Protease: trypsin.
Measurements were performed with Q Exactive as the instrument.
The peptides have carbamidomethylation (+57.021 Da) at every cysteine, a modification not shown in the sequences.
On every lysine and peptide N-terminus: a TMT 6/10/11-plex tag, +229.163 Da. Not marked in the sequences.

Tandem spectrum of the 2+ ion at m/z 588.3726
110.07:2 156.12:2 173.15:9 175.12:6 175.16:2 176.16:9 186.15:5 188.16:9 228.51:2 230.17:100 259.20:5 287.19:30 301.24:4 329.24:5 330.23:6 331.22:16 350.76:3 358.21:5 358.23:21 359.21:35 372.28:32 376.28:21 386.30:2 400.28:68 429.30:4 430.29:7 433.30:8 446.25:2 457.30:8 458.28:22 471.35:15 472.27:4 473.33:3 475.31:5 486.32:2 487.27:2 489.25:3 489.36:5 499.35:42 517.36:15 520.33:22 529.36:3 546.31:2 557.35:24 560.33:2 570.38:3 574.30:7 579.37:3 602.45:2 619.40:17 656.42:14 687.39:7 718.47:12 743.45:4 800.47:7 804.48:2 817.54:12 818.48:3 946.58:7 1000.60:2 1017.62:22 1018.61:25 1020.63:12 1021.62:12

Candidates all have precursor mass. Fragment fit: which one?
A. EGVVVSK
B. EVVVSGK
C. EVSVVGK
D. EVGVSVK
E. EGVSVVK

B

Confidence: confident
Assigned peaks: 230.17: tag ion | 331.22: a1 | 359.21: b1 | 376.28: y1 | 430.29: a2 | 433.30: y2 | 458.28: b2 | 520.33: y3 | 529.36: a3 | 557.35: b3 | 579.37: parent-H2O++ | 619.40: y4 | 656.42: b4 | 718.47: y5 | 743.45: b5 | 800.47: b6 | 817.54: y6